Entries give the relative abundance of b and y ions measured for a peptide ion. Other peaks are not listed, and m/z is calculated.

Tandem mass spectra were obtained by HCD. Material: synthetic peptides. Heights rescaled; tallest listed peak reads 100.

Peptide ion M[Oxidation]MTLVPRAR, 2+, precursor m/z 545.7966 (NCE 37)
175.119	97	y1
246.156	11	y2
250.159	18	y4^2
279.083	41	b2
299.693	20	y5^2
356.235	11	y6^2
380.131	26	b3
406.759	40	y7^2
472.279	48	y8^2
499.310	100	y4
598.378	32	y5
711.462	38	y6
812.510	57	y7
845.437	6	b7
943.551	7	y8

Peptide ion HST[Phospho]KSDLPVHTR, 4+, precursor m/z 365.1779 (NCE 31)
175.119	27	y1
207.116	25	y3^2
225.098	50	b2
246.094	9	b6^3
256.651	4	y4^2
276.167	54	y2
305.177	75	y5^2
361.719	15	y6^2
368.637	2	b6^2
413.226	100	y3
419.233	2	y7^2
462.749	4	y8^2
512.294	39	y4
609.347	88	y5
722.431	5	y6

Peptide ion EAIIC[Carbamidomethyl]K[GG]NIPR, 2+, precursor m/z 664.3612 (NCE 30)
175.119	6	y1
201.087	46	b2
272.172	74	y2
314.171	36	b3
385.256	10	y3
427.255	4	b4
451.237	21	y6^2
499.299	19	y4
507.779	38	y7^2
587.286	1	b5
599.840	2	y9^2
741.437	29	y5
901.467	100	y6
943.467	2	b7
1014.551	72	y7
1056.551	4	b8

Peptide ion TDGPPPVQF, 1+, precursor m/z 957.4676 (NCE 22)
294.145	1	y2
371.156	6	b4
468.209	14	b5
490.266	3	y4
565.262	2	b6
587.319	54	y5
664.330	50	b7
684.372	90	y6
741.393	100	y7
792.389	91	b8
856.420	3	y8

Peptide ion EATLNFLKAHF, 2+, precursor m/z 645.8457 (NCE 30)
166.086	8	y1
201.087	39	b2
302.135	54	b3
303.145	58	y2
374.182	33	y3
438.740	20	y7^2
495.282	20	y8^2
502.277	41	y4
545.806	61	y9^2
563.306	27	b10^2
581.324	22	y10^2
615.361	45	y5
676.330	9	b6
762.430	56	y6
876.473	100	y7
988.546	14	b9
989.557	38	y8
1090.604	22	y9

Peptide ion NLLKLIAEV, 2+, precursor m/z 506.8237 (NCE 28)
118.086	68	y1
228.134	55	b2
247.129	14	y2
318.166	10	y3
341.218	29	b3
383.763	3	b7^2
431.250	7	y4
448.284	4	b8^2
469.313	5	b4
544.334	5	y5
582.397	23	b5
672.429	34	y6
695.481	31	b6
766.519	41	b7
785.513	100	y7
895.561	42	b8
898.597	3	y8

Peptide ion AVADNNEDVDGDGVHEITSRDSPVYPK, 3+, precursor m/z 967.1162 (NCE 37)
147.113	20	y1
171.113	55	b2
242.150	8	b3
244.166	100	y2
357.177	6	b4
407.229	31	y3
471.220	3	b5
506.297	1	y4
585.263	1	b6
603.350	6	y5
631.841	2	y11^2
690.382	10	y6
696.362	2	y12^2
714.305	1	b7
764.891	11	y13^2
814.426	2	y14^2
842.936	11	y15^2
900.450	2	y16^2
926.403	2	b18^2
928.961	13	y17^2
961.510	2	y8
986.474	13	y18^2
1036.008	6	y19^2
1048.542	5	y9
1093.522	6	y20^2
1149.590	16	y10
1158.043	2	y21^2
1215.064	1	y22^2
1262.674	10	y11
1391.717	10	y12
1528.775	11	y13
1637.667	1	b16
1684.865	3	y15
1856.914	1	y17

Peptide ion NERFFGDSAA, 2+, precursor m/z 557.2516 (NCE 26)
161.092	41	y2
244.093	8	b2
248.124	8	y3
347.669	1	b5^2
376.180	2	b6^2
400.194	10	b3
420.173	4	y5
433.693	22	b7^2
477.209	67	b8^2
512.728	15	b9^2
547.262	13	b4
567.241	3	y6
694.331	39	b5
714.309	1	y7
751.352	15	b6
866.379	64	b7
870.410	10	y8
953.411	100	b8
999.453	1	y9
1024.448	23	b9

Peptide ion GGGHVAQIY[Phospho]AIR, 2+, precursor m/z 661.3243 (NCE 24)
175.119	13	y1
309.131	32	b4
359.240	4	y3
408.199	67	b5
479.236	31	b6
517.726	1	b10^2
575.792	21	y9^2
602.270	18	y4
607.295	10	b7
632.814	6	y11^2
715.354	15	y5
720.379	11	b8
843.412	16	y6
914.450	100	y7
963.408	5	b9
1013.518	37	y8
1034.446	2	b10
1147.530	10	b11

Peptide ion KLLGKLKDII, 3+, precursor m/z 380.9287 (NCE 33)
242.186	30	b2
355.270	15	b3
365.247	15	y6^2
393.758	35	y7^2
412.292	50	b4
450.300	45	y8^2
488.308	90	y4
506.842	15	y9^2
540.387	25	b5
601.392	70	y5
653.471	5	b6
729.487	15	y6
786.508	100	y7
899.592	15	y8

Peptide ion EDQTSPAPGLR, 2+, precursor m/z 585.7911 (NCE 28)
175.119	2	y1
245.077	2	b2
305.687	5	y6^2
345.224	1	y3
349.203	2	y7^2
373.135	8	b3
442.277	26	y4
463.756	2	y9^2
474.183	5	b4
513.314	4	y5
561.215	4	b5
610.367	100	y6
697.399	35	y7
798.447	23	y8
926.505	2	y9

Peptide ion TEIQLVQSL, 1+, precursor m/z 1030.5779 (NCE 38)
132.102	5	y1
219.134	2	y2
231.098	100	b2
344.182	35	b3
347.193	2	y3
472.240	28	b4
585.324	11	b5

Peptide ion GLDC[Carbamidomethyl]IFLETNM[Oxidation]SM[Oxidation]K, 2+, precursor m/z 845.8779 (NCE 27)
147.113	4	y1
171.113	6	b2
286.140	10	b3
294.148	3	y2
381.180	9	y3
446.170	27	b4
528.216	6	y4
559.254	22	b5
642.259	16	y5
703.312	3	y11^2
706.323	18	b6
743.306	39	y6
819.407	9	b7
872.349	59	y7
948.450	5	b8
985.433	59	y8
1049.497	1	b9
1132.501	100	y9
1245.585	14	y10
1310.576	1	b11
1405.616	3	y11

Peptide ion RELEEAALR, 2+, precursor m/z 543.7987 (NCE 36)
175.119	100	y1
286.151	7	b2
288.203	4	y2
329.164	2	b5^2
359.240	5	y3
364.682	5	b6^2
399.235	3	b3
400.201	3	b7^2
430.277	37	y4
528.278	20	b4
559.320	23	y5
657.320	41	b5
688.362	16	y6
728.357	37	b6
799.394	78	b7
801.446	41	y7
912.479	40	b8
930.489	47	y8